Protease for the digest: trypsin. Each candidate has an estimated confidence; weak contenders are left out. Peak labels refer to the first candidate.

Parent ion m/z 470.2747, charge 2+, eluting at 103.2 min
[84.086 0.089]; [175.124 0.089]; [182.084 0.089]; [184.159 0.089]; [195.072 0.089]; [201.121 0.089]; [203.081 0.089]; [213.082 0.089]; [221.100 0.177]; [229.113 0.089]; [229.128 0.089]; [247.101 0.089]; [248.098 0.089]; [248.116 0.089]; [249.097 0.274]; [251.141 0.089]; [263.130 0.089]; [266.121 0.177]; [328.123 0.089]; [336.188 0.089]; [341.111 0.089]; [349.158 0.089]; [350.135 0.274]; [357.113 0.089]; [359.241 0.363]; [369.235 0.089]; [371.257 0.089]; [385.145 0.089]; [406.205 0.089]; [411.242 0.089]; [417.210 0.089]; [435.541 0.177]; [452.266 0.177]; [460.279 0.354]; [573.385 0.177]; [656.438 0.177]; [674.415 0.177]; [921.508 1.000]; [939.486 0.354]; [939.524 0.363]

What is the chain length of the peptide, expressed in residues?
8 residues.

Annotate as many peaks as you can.
y1 175.124, y2-NH3 229.128, b2-H2O 248.116, b2-NH3 249.097, b2 266.121, b3-H2O 349.158, b3-NH3 350.135, y3 359.241, y4 460.279, y5 573.385, y6 674.415, precursor 939.524

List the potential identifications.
{"QHTITLAR": 0.99}

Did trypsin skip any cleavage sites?
It has none.

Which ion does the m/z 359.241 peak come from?
The identity of the m/z 359.241 peak is y3: the last 3 residues (LAR), charge 1+.